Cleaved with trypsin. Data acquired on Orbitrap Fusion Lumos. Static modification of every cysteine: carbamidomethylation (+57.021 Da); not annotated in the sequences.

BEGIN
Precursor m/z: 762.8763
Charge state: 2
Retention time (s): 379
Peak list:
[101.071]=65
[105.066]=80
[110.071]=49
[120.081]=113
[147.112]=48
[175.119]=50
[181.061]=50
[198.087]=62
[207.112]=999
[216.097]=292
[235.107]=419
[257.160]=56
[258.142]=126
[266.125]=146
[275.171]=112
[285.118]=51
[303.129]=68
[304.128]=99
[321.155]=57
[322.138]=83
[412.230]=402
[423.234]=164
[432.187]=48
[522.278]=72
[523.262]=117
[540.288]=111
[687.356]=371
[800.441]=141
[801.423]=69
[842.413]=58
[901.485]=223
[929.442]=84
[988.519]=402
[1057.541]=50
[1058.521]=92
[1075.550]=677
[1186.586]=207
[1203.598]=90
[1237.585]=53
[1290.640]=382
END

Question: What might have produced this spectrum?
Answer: SFSQSSTLFQHQK
Chance of being right: 99%

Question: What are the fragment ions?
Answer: 147.112 is y1 +K, 275.171 is y2 +Q, 412.230 is y3 +H, 540.288 is y4 +Q, 687.356 is y5 +F, 800.441 is y6 +L, 901.485 is y7 +T, 988.519 is y8 +S, 1075.550 is y9 +S, 1203.598 is y10 +Q, 1290.640 is y11 +S, 235.107 is b2 +SF, 322.138 is b3 +S, 257.160 is y2-H2O, 258.142 is y2-NH3, 522.278 is y4-H2O, 523.262 is y4-NH3, 1057.541 is y9-H2O, 1058.521 is y9-NH3, 1186.586 is y10-NH3, 304.128 is b3-H2O, 432.187 is b4-H2O, 207.112 is a2, 198.087 is int SQ-H2O, 216.097 is int SQ, 266.125 is int QH, 285.118 is int SQS-H2O, 303.129 is int SQS, 101.071 is imm Q, 110.071 is imm H, 120.081 is imm F

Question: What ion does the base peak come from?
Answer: The ion at m/z 207.112 is a2, corresponding to the first 2 residues (SF), charge 1+, minus CO.

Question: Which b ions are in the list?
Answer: b2 and b3.

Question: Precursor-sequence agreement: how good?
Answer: The computed m/z is 762.8757; the error is therefore +0.8 ppm.

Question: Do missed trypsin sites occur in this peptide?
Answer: No, none.